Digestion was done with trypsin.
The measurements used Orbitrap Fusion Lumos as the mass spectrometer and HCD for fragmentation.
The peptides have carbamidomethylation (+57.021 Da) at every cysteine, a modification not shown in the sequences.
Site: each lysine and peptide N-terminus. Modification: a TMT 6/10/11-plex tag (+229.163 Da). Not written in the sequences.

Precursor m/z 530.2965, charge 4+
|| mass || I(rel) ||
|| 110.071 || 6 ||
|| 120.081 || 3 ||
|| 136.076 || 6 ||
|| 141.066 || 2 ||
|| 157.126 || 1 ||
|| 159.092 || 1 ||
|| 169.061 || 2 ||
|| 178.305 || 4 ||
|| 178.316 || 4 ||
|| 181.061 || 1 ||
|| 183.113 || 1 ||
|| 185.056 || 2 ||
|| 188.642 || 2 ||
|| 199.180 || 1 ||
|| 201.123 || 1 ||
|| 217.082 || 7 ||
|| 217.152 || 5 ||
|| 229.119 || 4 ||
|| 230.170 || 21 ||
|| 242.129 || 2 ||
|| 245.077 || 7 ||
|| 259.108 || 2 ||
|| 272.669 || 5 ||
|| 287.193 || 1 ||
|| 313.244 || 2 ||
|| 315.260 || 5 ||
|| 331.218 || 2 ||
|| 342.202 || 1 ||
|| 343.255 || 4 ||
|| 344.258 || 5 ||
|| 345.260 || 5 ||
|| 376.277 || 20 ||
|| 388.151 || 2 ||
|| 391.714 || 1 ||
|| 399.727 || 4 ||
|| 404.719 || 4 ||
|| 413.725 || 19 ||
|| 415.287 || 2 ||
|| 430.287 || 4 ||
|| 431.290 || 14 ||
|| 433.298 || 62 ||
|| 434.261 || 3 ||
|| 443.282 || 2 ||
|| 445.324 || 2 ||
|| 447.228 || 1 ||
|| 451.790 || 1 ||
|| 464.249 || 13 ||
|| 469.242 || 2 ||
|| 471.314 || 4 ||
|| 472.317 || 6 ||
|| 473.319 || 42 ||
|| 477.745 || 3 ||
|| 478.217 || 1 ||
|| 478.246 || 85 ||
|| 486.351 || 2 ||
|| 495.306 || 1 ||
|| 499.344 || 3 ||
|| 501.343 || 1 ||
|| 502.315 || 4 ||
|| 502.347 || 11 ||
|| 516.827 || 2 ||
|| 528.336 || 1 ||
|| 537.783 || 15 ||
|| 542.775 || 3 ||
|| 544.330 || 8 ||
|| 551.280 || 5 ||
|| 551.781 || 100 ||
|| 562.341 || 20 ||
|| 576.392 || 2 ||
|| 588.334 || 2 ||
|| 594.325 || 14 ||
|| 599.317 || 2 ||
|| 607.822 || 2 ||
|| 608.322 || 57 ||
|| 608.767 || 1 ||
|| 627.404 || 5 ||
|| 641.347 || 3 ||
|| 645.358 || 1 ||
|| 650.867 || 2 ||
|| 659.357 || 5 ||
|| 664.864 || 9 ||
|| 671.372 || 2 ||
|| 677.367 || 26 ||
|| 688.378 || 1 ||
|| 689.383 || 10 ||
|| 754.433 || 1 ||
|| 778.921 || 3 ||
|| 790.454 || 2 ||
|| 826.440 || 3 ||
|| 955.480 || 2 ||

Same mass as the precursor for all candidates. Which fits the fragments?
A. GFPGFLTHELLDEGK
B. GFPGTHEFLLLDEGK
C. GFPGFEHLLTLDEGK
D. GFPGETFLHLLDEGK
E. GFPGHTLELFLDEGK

B - GFPGTHEFLLLDEGK.

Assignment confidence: secure, 99%
Annotated peaks: {"b8^2+": 551.781, "b7^2+": 478.246, "y2": 433.298, "b9^2+": 608.322, "y4": 677.367, "cleaved tag": 230.170, "y3": 562.341, "y1": 376.277, "b6^2+": 413.725, "b5": 689.383, "b10^2+": 664.864, "y3-H2O": 544.330, "internal DE-CO": 217.082, "internal DE": 245.077, "Imm-H": 110.071, "y3-H2O^2+": 272.669, "y4-H2O": 659.357, "y2^2+": 217.152, "internal LD": 229.119, "b6-H2O^2+": 404.719, "b8-H2O^2+": 542.775, "b2": 434.261, "Imm-F": 120.081, "b6": 826.440, "b12^2+": 778.921, "y5": 790.454, "b5-H2O": 671.372, "y2-H2O": 415.287, "b4": 588.334, "b9-H2O^2+": 599.317, "b7": 955.480, "b7-H2O^2+": 469.242, "y1^2+": 188.642, "b1": 287.193, "internal LLD": 342.202, "internal LD-CO": 201.123}